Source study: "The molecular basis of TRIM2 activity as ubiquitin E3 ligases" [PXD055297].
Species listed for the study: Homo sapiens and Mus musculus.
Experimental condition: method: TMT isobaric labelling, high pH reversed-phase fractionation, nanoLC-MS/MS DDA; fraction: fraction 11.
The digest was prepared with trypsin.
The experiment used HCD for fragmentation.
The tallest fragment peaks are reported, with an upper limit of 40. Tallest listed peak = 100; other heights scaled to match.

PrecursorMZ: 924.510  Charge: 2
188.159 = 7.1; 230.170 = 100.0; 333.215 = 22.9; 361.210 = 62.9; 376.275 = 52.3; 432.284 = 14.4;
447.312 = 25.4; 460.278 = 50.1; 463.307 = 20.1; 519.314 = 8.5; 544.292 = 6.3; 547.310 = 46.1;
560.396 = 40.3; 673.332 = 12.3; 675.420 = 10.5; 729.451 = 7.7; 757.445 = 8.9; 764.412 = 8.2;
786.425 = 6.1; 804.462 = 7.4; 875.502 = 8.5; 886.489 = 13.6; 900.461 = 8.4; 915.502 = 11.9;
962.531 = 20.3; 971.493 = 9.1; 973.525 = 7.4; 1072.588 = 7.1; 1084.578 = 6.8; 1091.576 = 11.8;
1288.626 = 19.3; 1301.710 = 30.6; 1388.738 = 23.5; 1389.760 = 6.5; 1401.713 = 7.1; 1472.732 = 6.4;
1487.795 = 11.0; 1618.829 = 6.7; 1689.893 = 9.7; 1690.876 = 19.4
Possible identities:
1. (tmt)-MVSPIESAEDLAK(tmt) (0.99)
Explained intensity: 80%
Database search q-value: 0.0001
Neutral mass: 1847.005 Da
Marked peaks:
ion	m/z
whole tag	230.17
a1	333.22
b1	361.21
y1	376.28
a2	432.28
y2	447.31
b2	460.28
a3	519.31
b3	547.31
y3	560.40
y4	675.42
a5	729.45
b5	757.45
y5	804.46
y6	875.50
b6	886.49
precursor-H2O(2+)	915.50
y7	962.53
b7	973.53
y8	1091.58
b10	1288.63
y10	1301.71
y11	1388.74
b11	1401.71